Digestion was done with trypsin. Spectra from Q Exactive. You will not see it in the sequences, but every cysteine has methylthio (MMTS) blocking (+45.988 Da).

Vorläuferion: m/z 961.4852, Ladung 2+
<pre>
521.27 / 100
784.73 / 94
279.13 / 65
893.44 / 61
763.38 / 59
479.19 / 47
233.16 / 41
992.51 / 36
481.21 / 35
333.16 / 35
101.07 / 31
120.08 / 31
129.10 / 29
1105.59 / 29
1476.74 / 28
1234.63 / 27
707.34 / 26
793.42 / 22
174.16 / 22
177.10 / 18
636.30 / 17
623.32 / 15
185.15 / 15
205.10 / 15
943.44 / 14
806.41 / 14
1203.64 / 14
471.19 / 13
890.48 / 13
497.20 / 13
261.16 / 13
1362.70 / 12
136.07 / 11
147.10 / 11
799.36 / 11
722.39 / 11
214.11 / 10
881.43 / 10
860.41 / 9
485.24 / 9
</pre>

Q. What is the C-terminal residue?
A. Lysine, symbol K.

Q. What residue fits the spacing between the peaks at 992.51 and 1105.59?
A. Spacing 113.08 -> leucine or isoleucine (L/I), residue mass 113.08.

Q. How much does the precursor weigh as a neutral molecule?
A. First m/z − 1.00728, then × 2: 1920.956 Da.

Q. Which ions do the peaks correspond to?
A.
521.27 y(4)
636.30 y(5)
707.34 y(6)
806.41 y(7)
893.44 y(8)
992.51 y(9)
1105.59 y(10)
1234.63 y(11)
1362.70 y(12)
1476.74 y(13)
205.10 b(2)
333.16 b(3)
177.10 a(2)
485.24 int. INQE
101.07 imm Q
120.08 imm F
136.07 imm Y

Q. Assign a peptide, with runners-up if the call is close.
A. GFQINQELVSVADPNYK, probability 99%

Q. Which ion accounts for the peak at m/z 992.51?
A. What appears at m/z 992.51 is y(9), namely the last 9 residues (VSVADPNYK), charge 1+.

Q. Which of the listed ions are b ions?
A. b2 and b3.

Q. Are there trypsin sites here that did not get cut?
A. None present.

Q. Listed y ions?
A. y4, y5, y6, y7, y8, y9, y10, y11, y12 and y13.